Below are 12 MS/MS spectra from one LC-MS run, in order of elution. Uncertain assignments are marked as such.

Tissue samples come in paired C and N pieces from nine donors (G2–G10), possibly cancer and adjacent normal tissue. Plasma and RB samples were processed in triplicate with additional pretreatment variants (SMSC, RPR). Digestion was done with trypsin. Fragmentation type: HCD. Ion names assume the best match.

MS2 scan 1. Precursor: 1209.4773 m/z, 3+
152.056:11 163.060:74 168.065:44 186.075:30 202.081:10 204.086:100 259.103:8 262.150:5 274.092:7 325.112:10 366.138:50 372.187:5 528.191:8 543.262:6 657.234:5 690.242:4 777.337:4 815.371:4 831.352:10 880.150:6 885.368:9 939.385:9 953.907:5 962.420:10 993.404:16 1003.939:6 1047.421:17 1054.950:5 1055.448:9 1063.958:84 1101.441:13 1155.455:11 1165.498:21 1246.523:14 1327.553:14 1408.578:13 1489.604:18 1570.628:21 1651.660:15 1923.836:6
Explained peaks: 262.150 = y2 +SR, 543.262 = y5 +SGH, 815.371 = y8 +NSA, 202.081 = b2 +NS, 259.103 = b3 +G, 372.187 = b4 +L, 168.065 = ox HexNAc-2H2O, 186.075 = ox HexNAc-H2O, 204.086 = ox HexNAc, 366.138 = ox HexHexNAc, 528.191 = ox Hex2HexNAc, 777.337 = Y2^3+, 831.352 = Y3^3+, 885.368 = Y4^3+, 939.385 = Y5^3+, 962.420 = Y0^2+, 1063.958 = Y1^2+, 1165.498 = Y2^2+, 1246.523 = Y3^2+, 1327.553 = Y4^2+, 1408.578 = Y5^2+, 1923.836 = Y0
Match: NSGLYTC(cam)QANNSASGHSR carrying about 1703 Da of N-glycan of unsettled composition (prob. 90%)

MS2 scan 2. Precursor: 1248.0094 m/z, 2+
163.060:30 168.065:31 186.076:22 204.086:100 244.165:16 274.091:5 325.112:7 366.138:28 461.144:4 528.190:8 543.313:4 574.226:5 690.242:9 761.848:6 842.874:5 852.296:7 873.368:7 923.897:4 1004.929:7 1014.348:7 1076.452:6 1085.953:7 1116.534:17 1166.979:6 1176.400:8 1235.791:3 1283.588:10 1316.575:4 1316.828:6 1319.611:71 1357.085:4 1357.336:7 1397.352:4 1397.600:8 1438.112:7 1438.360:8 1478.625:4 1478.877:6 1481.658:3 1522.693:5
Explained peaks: 244.165 = y2 +PK, 543.313 = y5 +LAD, 461.144 = b4, 574.226 = b5 +I, 873.368 = b8 +LAD, 168.065 = ox HexNAc-2H2O, 186.076 = ox HexNAc-H2O, 204.086 = ox HexNAc, 366.138 = ox HexHexNAc, 528.190 = ox Hex2HexNAc, 761.848 = Y2^2+, 842.874 = Y3^2+, 923.897 = Y4^2+, 1004.929 = Y5^2+, 1116.534 = Y0, 1319.611 = Y1, 1522.693 = Y2
Match: NEC(cam)GILADPK plus an N-glycan near 1378 Da; its composition is open (prob. 90%)

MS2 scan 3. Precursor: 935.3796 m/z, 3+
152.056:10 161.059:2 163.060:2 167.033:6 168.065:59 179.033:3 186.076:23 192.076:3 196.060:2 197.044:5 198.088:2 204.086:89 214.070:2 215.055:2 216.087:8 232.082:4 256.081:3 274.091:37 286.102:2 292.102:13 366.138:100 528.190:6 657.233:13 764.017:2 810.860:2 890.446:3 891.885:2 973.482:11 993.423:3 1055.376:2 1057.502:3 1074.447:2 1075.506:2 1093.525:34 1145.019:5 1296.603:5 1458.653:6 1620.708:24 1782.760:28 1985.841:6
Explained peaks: none
Match: none found

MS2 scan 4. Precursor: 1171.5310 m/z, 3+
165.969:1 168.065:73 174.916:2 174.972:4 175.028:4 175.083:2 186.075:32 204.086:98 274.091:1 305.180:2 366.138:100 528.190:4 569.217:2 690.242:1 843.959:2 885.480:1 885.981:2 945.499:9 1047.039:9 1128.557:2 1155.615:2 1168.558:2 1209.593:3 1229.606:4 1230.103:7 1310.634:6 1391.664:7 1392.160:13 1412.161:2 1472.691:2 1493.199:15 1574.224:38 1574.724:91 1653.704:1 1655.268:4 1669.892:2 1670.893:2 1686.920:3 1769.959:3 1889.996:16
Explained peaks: none
Match: not identified

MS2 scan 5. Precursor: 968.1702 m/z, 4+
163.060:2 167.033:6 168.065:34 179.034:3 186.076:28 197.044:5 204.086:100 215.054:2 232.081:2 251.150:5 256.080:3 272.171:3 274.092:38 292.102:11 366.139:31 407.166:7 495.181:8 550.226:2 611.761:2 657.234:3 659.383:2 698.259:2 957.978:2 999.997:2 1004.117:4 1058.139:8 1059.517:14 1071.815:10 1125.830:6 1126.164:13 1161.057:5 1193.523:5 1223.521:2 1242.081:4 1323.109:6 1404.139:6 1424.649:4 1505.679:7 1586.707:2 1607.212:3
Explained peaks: none
Match: no peptide assigned

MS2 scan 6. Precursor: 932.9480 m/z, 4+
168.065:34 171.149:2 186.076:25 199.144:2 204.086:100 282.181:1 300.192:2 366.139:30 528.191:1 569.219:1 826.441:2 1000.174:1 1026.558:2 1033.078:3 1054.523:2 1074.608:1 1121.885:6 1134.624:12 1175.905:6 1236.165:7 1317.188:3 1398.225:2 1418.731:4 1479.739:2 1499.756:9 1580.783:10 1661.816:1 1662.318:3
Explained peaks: 826.441 = y7, 1026.558 = y9 +SI, 199.144 = b2 +VV, 300.192 = b3 +T, 282.181 = b3-H2O, 171.149 = a2, 168.065 = ox HexNAc-2H2O, 186.076 = ox HexNAc-H2O, 204.086 = ox HexNAc, 366.139 = ox HexHexNAc, 528.191 = ox Hex2HexNAc, 1033.078 = Y0^2+, 1134.624 = Y1^2+, 1236.165 = Y2^2+, 1317.188 = Y3^2+, 1398.225 = Y4^2+
Match: VVTVAALGTN(HexNAc5Hex4)ISIHKDEIGK (prob. 90%)

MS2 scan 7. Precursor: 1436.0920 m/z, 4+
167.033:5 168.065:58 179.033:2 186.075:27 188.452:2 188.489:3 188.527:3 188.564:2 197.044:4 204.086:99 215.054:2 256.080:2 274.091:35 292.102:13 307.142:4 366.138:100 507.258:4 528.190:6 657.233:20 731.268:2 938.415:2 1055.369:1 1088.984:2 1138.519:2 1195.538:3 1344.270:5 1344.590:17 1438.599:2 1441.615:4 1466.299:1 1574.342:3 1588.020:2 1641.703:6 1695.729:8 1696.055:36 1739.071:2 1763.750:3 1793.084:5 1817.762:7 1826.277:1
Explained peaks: none
Match: none found

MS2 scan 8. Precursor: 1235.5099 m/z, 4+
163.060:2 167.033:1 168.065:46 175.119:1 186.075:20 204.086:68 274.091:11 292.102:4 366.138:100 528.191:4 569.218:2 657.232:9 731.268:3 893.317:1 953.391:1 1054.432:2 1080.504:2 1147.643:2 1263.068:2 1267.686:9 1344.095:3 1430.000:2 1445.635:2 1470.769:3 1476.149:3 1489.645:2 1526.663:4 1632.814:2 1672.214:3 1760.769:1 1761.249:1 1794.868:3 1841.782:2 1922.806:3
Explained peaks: none
Match: unidentified

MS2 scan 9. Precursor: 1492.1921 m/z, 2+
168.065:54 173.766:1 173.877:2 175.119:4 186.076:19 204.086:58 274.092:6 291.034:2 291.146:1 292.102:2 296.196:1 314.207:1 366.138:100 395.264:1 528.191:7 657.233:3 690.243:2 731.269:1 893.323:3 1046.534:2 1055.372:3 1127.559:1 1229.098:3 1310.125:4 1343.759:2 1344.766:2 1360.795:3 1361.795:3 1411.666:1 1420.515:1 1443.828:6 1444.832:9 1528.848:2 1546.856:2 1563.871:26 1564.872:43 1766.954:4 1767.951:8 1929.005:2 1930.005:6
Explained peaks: none
Match: no peptide assigned

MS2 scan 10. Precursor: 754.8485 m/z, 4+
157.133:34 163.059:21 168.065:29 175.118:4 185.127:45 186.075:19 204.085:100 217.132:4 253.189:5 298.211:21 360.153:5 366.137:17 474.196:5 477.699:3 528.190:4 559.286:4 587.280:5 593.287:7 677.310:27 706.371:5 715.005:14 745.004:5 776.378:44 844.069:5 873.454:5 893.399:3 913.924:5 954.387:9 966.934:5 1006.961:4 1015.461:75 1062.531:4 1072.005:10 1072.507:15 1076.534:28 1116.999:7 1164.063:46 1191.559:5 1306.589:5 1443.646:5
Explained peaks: 175.118 = y1 +R, 873.454 = y7, 913.924 = y15^2+, 185.127 = b2 +AL, 298.211 = b3 +L, 157.133 = a2, 168.065 = ox HexNAc-2H2O, 186.075 = ox HexNAc-H2O, 204.085 = ox HexNAc, 366.137 = ox HexHexNAc, 528.190 = ox Hex2HexNAc, 776.378 = Y1^3+, 844.069 = Y2^3+, 1062.531 = Y0^2+, 1164.063 = Y1^2+, 360.153 = internal PFD, 474.196 = internal PFDN, 587.280 = internal PFDNL
Match: ALLPFDNLHDDPC(cam)LLTN(HexNAc2Hex3)R (prob. 90%)

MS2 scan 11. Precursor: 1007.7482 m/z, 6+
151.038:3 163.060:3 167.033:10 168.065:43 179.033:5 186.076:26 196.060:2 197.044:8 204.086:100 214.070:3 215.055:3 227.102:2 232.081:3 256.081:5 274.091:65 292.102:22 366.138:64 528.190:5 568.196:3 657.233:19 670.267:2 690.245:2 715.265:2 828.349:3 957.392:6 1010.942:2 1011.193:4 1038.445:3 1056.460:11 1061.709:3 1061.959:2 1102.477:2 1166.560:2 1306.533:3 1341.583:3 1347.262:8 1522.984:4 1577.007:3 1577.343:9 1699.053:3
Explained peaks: none
Match: none found

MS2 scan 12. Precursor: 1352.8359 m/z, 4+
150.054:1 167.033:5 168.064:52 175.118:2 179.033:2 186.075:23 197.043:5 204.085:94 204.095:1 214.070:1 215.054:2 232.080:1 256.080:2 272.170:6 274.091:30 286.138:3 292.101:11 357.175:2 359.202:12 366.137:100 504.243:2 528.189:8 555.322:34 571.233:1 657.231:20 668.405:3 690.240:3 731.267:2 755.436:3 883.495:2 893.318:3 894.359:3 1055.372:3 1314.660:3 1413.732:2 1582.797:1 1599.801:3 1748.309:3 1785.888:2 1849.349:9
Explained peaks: none
Match: unknown